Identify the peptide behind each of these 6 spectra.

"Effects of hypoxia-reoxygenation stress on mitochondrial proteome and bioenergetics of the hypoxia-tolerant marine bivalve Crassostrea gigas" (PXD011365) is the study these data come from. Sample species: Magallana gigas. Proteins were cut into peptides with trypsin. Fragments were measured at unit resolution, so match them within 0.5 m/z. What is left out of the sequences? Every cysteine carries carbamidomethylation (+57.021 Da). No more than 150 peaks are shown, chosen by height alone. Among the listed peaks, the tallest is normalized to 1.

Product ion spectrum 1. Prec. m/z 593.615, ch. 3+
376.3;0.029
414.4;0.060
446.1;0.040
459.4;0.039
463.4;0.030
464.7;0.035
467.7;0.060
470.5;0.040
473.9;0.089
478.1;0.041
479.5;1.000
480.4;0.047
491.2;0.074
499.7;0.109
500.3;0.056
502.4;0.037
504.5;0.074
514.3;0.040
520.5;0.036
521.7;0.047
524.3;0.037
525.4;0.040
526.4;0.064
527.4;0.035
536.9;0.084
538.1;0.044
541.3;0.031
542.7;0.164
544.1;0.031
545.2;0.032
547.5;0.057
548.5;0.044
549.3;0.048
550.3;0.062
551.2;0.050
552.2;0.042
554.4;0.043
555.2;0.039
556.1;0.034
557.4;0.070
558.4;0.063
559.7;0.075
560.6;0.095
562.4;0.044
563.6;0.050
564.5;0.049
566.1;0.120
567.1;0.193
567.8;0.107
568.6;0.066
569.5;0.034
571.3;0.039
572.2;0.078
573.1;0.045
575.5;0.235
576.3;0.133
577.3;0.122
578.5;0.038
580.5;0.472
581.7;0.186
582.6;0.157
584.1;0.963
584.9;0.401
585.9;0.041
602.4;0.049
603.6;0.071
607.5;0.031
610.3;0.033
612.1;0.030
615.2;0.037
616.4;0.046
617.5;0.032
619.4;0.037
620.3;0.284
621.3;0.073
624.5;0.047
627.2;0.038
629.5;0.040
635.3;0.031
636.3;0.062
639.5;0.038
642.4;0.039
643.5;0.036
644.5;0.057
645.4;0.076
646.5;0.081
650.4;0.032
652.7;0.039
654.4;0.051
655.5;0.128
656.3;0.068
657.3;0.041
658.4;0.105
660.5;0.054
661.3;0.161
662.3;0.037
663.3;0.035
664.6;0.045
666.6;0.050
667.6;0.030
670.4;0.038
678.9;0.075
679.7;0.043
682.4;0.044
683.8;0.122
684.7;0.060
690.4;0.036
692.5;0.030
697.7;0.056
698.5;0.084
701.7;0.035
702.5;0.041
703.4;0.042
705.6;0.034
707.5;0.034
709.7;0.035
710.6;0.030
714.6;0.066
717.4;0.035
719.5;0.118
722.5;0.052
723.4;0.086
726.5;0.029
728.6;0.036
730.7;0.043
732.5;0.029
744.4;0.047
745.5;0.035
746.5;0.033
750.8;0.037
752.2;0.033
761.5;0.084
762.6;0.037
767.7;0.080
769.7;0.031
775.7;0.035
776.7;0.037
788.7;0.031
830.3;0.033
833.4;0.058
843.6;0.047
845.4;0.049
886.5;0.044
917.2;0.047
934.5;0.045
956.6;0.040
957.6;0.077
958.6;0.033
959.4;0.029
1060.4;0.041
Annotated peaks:
* 491.2 = y(4)
* 620.3 = y(5)
* 567.8 = y(10)^2
* 683.8 = y(12)^2
* 514.3 = b(5)
* 845.4 = b(8)
* 473.9 = b(9)^2
* 580.5 = b(11)^2
* 719.5 = y(6) or y(13)^2
* 621.3 = y(5)+i
Call: VQNATMSITNVEDSNR
Posterior probability: 90%
Monoisotopic mass: 1777.8265 Da
Observed mass: 1777.823 Da

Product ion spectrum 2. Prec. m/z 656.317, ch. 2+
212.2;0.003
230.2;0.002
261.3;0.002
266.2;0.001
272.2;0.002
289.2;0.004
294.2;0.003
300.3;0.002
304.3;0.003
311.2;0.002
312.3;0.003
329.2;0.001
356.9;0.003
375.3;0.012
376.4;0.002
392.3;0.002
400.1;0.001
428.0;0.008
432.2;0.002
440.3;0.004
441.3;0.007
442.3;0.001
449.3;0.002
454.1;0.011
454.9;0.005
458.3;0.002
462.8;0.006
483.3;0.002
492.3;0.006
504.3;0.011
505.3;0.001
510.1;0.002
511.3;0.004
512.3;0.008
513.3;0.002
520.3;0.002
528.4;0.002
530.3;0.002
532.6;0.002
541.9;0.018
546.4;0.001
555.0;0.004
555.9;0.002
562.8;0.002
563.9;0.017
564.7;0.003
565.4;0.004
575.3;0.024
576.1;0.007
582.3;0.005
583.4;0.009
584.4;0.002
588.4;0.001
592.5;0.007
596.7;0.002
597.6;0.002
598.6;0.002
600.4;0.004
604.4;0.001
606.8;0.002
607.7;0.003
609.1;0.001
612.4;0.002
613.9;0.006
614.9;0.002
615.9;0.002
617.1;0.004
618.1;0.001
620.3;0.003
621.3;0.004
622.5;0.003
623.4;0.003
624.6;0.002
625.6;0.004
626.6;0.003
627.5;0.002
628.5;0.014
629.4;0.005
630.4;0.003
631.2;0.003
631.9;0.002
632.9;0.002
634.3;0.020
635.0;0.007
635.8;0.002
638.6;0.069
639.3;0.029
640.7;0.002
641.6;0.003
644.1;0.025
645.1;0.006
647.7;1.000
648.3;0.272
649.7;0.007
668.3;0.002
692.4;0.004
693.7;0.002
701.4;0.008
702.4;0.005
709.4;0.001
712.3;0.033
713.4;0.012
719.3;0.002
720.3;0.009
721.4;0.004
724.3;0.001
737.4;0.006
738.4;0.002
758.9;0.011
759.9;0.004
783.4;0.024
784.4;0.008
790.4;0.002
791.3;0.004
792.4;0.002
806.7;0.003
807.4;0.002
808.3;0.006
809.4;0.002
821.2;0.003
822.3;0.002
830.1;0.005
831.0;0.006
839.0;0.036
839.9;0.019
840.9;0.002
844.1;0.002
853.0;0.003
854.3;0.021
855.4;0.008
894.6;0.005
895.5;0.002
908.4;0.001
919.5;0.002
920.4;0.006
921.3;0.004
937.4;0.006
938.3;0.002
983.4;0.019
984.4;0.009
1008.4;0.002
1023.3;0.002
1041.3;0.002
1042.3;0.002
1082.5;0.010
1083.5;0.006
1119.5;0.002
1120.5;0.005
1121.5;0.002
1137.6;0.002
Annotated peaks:
* 575.3 = y(5)
* 712.3 = y(6)
* 783.4 = y(7)
* 854.3 = y(8)
* 647.7 = precursor-18^2
* 576.1 = y(5)+i
* 713.4 = y(6)+i
* 784.4 = y(7)+i
* 855.4 = y(8)+i
Call: QTVEAAHAEAER
Posterior probability: 99%
Monoisotopic mass: 1310.6215 Da
Observed mass: 1310.619 Da

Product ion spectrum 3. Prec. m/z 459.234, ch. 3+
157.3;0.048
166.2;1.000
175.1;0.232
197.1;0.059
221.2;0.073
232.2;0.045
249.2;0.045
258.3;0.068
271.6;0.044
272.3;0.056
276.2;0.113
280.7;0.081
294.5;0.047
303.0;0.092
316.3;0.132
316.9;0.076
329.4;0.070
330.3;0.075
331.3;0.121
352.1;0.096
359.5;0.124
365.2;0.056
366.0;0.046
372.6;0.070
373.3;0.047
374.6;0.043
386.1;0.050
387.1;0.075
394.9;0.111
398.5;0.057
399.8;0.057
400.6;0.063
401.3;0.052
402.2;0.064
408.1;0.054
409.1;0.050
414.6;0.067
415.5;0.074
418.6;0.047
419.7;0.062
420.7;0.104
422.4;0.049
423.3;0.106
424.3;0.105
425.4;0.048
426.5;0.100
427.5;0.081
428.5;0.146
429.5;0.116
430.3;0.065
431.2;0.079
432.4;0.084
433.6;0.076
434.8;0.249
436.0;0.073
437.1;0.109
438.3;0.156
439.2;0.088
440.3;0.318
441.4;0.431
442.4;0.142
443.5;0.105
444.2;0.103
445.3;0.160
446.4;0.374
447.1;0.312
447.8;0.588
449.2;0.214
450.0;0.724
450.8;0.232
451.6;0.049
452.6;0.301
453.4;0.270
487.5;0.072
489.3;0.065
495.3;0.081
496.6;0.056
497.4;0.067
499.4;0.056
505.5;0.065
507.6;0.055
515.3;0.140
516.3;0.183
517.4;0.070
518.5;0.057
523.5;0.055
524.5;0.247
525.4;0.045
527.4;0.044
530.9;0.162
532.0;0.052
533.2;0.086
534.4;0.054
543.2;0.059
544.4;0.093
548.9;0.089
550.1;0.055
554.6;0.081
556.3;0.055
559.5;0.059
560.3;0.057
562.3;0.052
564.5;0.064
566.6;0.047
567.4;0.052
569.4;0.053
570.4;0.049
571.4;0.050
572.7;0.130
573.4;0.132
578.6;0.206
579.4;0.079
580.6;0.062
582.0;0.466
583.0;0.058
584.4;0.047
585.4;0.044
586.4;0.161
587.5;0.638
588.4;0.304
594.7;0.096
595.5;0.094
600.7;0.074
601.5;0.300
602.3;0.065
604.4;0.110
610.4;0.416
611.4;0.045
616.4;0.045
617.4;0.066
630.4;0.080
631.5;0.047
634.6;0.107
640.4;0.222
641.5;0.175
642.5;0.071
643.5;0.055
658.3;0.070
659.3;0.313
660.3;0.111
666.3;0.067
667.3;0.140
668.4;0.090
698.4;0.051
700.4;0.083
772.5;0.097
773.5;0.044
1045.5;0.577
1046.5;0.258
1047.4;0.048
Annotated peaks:
* 175.1 = y(1)
* 331.3 = y(2)
* 166.2 = y(2)^2
* 446.4 = y(3)
* 533.2 = y(4)
* 604.4 = y(5)
* 359.5 = y(6)^2
* 394.9 = y(7)^2
* 524.5 = y(9)^2
* 582.0 = y(10)^2
* 440.3 = y(11)^3
* 489.3 = b(4)
* 659.3 = b(6)
* 772.5 = b(7)
* 1045.5 = b(10)
* 601.5 = b(11)^2
* 516.3 = y(4)-17
* 700.4 = y(6)-17
* 515.3 = y(4)-18 or y(9)-18^2
* 517.4 = y(4)-17+i
* 660.3 = b(6)+i
* 773.5 = b(7)+i
* 1046.5 = b(10)+i
Call: GRDCVAIASDRR
Posterior probability: 99%
Monoisotopic mass: 1374.6786 Da
Observed mass: 1374.680 Da

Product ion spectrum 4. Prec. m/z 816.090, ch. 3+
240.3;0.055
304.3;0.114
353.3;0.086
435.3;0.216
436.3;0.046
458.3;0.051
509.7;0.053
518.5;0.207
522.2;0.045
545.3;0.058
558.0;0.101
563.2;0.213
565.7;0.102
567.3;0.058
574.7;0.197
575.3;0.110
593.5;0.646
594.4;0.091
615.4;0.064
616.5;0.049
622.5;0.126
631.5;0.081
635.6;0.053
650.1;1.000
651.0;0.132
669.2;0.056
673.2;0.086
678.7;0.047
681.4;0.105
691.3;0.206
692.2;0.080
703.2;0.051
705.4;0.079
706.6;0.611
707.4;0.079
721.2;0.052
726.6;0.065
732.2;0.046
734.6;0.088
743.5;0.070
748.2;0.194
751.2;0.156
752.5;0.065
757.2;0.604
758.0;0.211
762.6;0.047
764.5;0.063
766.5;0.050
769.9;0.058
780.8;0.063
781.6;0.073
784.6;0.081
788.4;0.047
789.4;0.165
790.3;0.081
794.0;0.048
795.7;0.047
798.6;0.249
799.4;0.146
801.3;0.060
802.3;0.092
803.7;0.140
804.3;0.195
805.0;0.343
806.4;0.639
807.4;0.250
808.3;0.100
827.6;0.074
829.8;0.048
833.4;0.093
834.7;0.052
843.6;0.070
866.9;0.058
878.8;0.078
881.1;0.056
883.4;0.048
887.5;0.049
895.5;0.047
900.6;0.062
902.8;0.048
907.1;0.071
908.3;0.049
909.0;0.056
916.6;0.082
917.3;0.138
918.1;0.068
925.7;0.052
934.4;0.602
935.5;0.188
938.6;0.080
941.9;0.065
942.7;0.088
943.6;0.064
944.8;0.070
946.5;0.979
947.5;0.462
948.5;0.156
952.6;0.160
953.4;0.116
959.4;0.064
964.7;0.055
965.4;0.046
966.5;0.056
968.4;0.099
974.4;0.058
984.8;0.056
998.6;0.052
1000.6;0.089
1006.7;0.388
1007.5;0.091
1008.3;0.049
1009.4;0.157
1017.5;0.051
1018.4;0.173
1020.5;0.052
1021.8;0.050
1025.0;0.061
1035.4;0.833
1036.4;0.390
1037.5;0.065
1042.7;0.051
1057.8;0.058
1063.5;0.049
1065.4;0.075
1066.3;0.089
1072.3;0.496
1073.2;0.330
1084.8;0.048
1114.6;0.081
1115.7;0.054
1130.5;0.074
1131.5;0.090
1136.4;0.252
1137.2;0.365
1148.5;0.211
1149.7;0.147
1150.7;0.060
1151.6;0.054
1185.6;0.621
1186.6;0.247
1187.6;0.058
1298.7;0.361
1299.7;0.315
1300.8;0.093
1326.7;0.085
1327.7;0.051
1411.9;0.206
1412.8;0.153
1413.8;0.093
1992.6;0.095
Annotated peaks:
* 304.3 = y(2)
* 435.3 = y(3)
* 563.2 = y(4)
* 691.3 = y(5)
* 806.4 = y(6)
* 934.4 = y(7)
* 1035.4 = y(8)
* 518.5 = y(8)^2
* 1148.5 = y(9)
* 574.7 = y(9)^2
* 631.5 = y(10)^2
* 751.2 = y(13)^2
* 833.4 = b(8)
* 946.5 = b(9)
* 522.2 = b(10)^2
* 1114.6 = b(11)
* 558.0 = b(11)^2
* 1185.6 = b(12)
* 593.5 = b(12)^2
* 1298.7 = b(13)
* 650.1 = b(13)^2
* 1411.9 = b(14)
* 706.6 = b(14)^2
* 757.2 = b(15)^2
* 942.7 = b(18)^2
* 1006.7 = b(19)^2
* 1072.3 = b(20)^2
* 1136.4 = b(21)^2
* 788.4 = y(6)-18
* 789.4 = y(6)-17
* 917.3 = y(7)-17
* 1018.4 = y(8)-17
* 1130.5 = y(9)-18
* 1131.5 = y(9)-17
* 798.6 = y(14)-18^2
* 436.3 = y(3)+i
* 692.2 = y(5)+i
* 790.3 = y(6)-17+i
* 935.5 = y(7)+i
* 947.5 = b(9)+i
* 1036.4 = y(8)+i
* 1115.7 = b(11)+i
* 1149.7 = y(9)+i
* 1186.6 = b(12)+i
* 1299.7 = b(13)+i
* 1412.8 = b(14)+i
Call: (pyro)-QLMGIHGLIPAAIITQDQQMER
Posterior probability: 99%
Monoisotopic mass: 2445.2508 Da
Observed mass: 2445.248 Da

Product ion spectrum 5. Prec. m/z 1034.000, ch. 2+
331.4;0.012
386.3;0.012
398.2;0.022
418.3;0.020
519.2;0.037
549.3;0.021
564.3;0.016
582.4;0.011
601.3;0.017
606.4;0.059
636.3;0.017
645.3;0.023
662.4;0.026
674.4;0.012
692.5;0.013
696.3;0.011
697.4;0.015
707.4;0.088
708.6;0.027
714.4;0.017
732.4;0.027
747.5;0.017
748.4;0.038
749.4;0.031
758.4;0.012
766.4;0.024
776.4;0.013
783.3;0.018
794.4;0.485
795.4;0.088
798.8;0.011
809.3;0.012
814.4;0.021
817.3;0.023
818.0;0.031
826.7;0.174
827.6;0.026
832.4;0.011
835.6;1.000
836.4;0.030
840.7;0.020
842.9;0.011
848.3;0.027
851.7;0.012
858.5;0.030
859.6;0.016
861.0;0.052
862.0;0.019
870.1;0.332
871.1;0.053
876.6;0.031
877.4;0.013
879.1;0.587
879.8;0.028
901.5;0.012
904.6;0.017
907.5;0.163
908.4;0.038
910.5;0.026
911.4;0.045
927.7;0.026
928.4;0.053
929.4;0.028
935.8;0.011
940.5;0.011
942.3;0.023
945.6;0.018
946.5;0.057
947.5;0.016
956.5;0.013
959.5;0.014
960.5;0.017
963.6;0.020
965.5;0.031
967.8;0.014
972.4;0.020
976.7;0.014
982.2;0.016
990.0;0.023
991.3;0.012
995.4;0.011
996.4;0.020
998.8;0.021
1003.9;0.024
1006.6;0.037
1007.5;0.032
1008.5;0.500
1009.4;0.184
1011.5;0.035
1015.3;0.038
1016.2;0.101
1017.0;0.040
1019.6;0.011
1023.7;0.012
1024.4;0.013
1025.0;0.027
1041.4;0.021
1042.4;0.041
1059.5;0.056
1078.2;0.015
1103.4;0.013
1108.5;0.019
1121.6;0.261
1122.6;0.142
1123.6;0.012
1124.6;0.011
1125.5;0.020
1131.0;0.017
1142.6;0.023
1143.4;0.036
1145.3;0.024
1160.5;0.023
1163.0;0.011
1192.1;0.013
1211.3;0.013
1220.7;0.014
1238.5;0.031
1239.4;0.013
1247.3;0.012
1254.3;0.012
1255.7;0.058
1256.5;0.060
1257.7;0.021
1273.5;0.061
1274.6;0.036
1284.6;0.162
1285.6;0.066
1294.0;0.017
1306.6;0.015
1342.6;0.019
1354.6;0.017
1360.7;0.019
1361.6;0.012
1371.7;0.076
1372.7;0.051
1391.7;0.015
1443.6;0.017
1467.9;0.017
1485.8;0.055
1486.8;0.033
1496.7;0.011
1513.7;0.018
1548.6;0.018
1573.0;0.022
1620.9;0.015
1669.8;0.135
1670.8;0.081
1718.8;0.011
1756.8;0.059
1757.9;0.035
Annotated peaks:
* 519.2 = y(5)
* 606.4 = y(6)
* 707.4 = y(7)
* 794.4 = y(8)
* 907.5 = y(9)
* 1008.5 = y(10)
* 1121.6 = y(11)
* 1284.6 = y(12)
* 1371.7 = y(13)
* 1485.8 = y(14)
* 1669.8 = y(16)
* 835.6 = y(16)^2
* 1756.8 = y(17)
* 879.1 = y(17)^2
* 398.2 = b(3)
* 946.5 = b(8)
* 1059.5 = b(9)
* 1160.5 = b(10)
* 1273.5 = b(11)
* 826.7 = y(16)-18^2
* 870.1 = y(17)-18^2
* 766.4 = b(7)-17
* 928.4 = b(8)-18
* 1041.4 = b(9)-18
* 1042.4 = b(9)-17
* 1142.6 = b(10)-18
* 1143.4 = b(10)-17
* 1255.7 = b(11)-18
* 1256.5 = b(11)-17
* 1025.0 = precursor-18^2
* 795.4 = y(8)+i
* 908.4 = y(9)+i
* 947.5 = b(8)+i
* 1009.4 = y(10)+i
* 1122.6 = y(11)+i
* 1257.7 = b(11)-17+i
* 1274.6 = b(11)+i
* 1285.6 = y(12)+i
* 1372.7 = y(13)+i
* 1486.8 = y(14)+i
* 1670.8 = y(16)+i
* 1757.9 = y(17)+i
Call: FYSPSNSYITLSTSTSSPK
Posterior probability: 99%
Monoisotopic mass: 2065.9844 Da
Observed mass: 2065.985 Da

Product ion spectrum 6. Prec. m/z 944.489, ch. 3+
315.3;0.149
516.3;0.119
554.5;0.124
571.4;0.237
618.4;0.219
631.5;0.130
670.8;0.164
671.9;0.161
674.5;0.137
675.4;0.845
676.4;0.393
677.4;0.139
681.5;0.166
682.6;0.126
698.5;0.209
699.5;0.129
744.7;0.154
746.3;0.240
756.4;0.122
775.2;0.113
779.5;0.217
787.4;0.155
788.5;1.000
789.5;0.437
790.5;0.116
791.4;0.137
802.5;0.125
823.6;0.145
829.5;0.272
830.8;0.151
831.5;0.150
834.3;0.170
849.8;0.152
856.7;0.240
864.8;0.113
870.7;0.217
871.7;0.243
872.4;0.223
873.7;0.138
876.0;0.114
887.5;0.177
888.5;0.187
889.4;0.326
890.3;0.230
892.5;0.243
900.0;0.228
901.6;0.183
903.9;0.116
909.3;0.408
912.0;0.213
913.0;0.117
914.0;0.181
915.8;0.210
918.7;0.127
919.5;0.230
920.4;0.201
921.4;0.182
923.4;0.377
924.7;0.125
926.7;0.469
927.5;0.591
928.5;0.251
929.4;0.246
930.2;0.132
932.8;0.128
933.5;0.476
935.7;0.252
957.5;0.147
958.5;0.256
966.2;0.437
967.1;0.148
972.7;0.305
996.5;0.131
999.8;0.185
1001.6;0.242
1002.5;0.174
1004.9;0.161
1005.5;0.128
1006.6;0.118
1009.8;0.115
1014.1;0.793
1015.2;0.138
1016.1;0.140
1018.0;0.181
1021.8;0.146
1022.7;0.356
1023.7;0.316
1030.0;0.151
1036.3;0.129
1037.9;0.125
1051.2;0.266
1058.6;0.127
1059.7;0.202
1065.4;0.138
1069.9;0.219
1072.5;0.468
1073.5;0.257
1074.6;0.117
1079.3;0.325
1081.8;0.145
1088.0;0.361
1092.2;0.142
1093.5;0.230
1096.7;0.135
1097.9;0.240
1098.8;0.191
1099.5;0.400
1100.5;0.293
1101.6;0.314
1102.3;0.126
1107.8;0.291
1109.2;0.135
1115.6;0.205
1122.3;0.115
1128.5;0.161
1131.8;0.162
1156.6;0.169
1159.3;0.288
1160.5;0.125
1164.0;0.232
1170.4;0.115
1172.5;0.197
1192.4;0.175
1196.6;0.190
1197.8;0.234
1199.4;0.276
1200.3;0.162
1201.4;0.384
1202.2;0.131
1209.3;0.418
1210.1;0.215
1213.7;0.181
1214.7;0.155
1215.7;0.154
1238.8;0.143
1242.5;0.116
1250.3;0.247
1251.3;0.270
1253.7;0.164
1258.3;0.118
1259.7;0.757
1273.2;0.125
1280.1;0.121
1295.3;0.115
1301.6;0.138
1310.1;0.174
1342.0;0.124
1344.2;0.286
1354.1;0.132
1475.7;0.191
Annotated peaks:
* 315.3 = y(3)
* 618.4 = y(6)
* 675.4 = y(7)
* 788.5 = y(8)
* 901.6 = y(9)
* 958.5 = y(10)
* 923.4 = y(18)^2
* 1209.3 = y(24)^2
* 516.3 = b(5)
* 802.5 = b(8)
* 889.4 = b(9)
* 1099.5 = b(11)
* 1213.7 = b(12)
* 966.2 = b(19)^2
* 1022.7 = b(20)^2
* 1079.3 = b(21)^2
* 1107.8 = b(22)^2
* 1072.5 = y(11) or y(21)^2
* 676.4 = y(7)+i
* 789.5 = y(8)+i
* 890.3 = b(9)+i
* 1100.5 = b(11)+i
* 1214.7 = b(12)+i
Call: STLITDGNSPINLFNTANGIIGGM(ox)VPAK
Posterior probability: 90%
Monoisotopic mass: 2830.4535 Da
Observed mass: 2830.445 Da